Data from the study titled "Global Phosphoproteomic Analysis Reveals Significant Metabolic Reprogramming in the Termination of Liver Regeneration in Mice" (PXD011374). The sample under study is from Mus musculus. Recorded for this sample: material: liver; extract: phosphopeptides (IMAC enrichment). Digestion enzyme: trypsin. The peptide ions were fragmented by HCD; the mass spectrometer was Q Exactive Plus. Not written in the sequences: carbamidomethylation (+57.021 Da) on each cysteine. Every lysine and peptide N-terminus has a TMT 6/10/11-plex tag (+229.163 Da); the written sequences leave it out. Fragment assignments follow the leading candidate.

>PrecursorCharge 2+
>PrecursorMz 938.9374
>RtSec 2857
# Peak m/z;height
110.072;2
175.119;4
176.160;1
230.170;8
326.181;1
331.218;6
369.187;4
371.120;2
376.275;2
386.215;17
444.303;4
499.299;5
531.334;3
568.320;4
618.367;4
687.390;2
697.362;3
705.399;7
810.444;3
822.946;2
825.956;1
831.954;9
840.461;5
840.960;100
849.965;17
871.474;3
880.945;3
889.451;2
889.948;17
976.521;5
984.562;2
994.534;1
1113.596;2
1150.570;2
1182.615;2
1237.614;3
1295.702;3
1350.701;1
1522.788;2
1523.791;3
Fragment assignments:
175.119: y(1)+
386.215: y(4)+
499.299: y(5)+
331.218: b(1)+
444.303: b(2)+
531.334: b(3)+
618.367: b(4)+
369.187: y(4)-NH3+
568.320: y(6)-H3PO4+
697.362: y(7)-H3PO4+
810.444: y(8)-H3PO4+
994.534: y(10)-H3PO4+
687.390: b(5)-H3PO4+
871.474: b(7)-H3PO4+
984.562: b(8)-H3PO4+
1113.596: b(9)-H3PO4+
889.948: prec-H3PO4++
230.170: whole tag
Best hit: TISSS(+79.97)PSIES(+79.97)LPGGR (70%) / TISSSPS(+79.97)IES(+79.97)LPGGR (25%)
Protein: TBC1 domain family member 5 (Tbc1d5, Q80XQ2)
Measured neutral mass: 1875.860 Da